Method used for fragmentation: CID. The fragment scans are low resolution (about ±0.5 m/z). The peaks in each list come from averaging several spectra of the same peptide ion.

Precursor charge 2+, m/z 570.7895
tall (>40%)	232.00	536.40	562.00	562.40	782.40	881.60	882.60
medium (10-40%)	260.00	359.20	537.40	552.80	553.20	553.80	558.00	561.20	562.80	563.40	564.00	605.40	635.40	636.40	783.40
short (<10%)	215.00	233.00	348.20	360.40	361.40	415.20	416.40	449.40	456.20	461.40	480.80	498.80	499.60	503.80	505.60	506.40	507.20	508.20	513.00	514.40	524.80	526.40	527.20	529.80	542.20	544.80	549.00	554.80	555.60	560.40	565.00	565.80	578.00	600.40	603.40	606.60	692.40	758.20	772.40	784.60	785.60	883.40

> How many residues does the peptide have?
Residue count: 11.

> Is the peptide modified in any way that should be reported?
Affirmative: carbamidomethylation on C1.

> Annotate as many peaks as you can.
{"232.00": "a2", "260.00": "b2", "348.20": "y4", "359.20": "b3", "360.40": "b3 isotope", "449.40": "y5", "506.40": "b4", "536.40": "y6", "537.40": "y6 isotope", "562.00": "precursor-H2O²⁺", "605.40": "b5", "606.60": "b5 isotope", "635.40": "y7", "636.40": "y7 isotope", "692.40": "b6", "782.40": "y8", "783.40": "y8 isotope", "881.60": "y9", "882.60": "y9 isotope"}

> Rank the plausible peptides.
C[+57.0215]VVFVSTGGSK (high, 99%)

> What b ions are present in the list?
b2, b3, b4, b5 and b6.

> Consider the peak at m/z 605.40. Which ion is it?
For m/z 605.40, the assignment is b5: the first 5 residues (CVVFV), charge 1+.

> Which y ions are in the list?
y4, y5, y6, y7, y8 and y9.